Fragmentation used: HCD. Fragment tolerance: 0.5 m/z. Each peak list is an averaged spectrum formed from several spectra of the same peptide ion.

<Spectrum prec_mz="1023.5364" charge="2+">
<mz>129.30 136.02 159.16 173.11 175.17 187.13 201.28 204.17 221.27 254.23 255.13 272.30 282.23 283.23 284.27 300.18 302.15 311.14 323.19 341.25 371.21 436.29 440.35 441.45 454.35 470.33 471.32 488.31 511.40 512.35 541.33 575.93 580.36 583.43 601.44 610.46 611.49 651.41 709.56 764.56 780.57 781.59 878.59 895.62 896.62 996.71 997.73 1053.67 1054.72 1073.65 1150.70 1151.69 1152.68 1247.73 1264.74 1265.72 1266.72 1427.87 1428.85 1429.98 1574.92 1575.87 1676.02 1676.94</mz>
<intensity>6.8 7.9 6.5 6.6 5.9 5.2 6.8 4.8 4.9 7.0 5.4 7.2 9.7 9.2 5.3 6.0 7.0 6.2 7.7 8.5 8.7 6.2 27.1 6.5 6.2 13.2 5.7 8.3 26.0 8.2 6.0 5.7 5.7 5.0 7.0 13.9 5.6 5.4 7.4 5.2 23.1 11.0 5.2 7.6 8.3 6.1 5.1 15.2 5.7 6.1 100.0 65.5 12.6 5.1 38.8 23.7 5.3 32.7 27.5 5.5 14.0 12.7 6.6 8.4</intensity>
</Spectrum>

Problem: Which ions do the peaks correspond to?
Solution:
ion	m/z
a2	173.11
y1	175.17
b2	201.28
y2-H2O	254.23
b3-H2O	282.23
b3	300.18
b4	371.21
y4	440.35
y4 isotope	441.45
b5-H2O	454.35
y5	511.40
y5 isotope	512.35
y12++	575.93
b6-H2O	601.44
y6	610.46
y6 isotope	611.49
y7	709.56
b7-H2O	764.56
y8	780.57
y8 isotope	781.59
y9	895.62
b8	896.62
y10	996.71
y11	1053.67
y11 isotope	1054.72
y12	1150.70
y13-NH3	1247.73
y13	1264.74
y13 isotope	1265.72
b12	1266.72
y14	1427.87
y14 isotope	1428.85
y15	1574.92
y15 isotope	1575.87

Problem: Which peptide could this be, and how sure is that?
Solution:
  LSVATFYNPGTDAVVAPAPR [confident]

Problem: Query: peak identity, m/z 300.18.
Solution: The signal at m/z 300.18 corresponds to b3, namely the first 3 residues (LSV), charge 1+.

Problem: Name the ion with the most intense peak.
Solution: m/z 1150.70 is assigned as y12, that is, the last 12 residues (PGTDAVVAPAPR), charge 1+.

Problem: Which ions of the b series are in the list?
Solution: b2, b3, b4, b8 and b12.

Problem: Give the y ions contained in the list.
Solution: y1, y4, y5, y6, y7, y8, y9, y10, y11, y12, y13, y14 and y15.